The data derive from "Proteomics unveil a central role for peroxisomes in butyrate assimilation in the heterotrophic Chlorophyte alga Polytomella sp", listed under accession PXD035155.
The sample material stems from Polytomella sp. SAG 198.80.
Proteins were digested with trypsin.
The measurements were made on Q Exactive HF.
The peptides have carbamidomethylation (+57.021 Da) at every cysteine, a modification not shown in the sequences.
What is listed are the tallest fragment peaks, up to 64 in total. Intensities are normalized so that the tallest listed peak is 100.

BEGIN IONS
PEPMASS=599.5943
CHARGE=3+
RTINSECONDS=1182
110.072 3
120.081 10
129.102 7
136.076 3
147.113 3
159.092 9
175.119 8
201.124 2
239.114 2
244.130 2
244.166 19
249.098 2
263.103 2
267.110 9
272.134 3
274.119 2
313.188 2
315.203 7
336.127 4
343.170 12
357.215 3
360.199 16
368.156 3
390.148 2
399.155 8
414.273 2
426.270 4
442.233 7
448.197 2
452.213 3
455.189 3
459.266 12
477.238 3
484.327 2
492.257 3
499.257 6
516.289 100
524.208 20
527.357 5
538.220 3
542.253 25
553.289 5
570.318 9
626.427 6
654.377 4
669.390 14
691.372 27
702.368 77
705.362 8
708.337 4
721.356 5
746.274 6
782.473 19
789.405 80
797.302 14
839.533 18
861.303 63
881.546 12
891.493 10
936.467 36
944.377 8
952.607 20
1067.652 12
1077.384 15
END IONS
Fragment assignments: y5 516.289; y7 789.405; y6 702.368; b8 861.303; y8 936.467; b5-18 524.208; y3 360.199; b10-18 1077.384; b8-64 797.302; y4 459.266; y3-17 343.170; Imm-F 120.081; Imm-W 159.092; b2 267.110; y1 175.119; b9-64 944.377; y5-17 499.257; b7 746.274; b6-18(2+) 336.127; b4 455.189; b3 368.156; y2-17 272.134; Imm-H 110.072; int. SW 274.119; a2 239.114; b2-18 249.098; int. DF 263.103
Putative peptide: HETSSM(ox)GDFSWGVANR
Reliability: 99%
PTMs: oxidation on M6 | Calculated monoisotopic mass: 1795.7584 Da | Precursor error: +1.5 ppm | Bonds covered: 11 of 15 | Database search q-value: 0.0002 | Neutral mass: 1795.761 Da | Order not fixed by the main ion series: H1-E2, S5-G7, A14-N15
Likely also present: KDINVVLVAPK (2+), giving y1 147.113; b2 244.130; y2 244.166; y3 315.203; b3 357.215; y4 414.273; y5 527.357; y6 626.427; b6 669.390; b7 782.473; y8 839.533; b8 881.546; y10 1067.652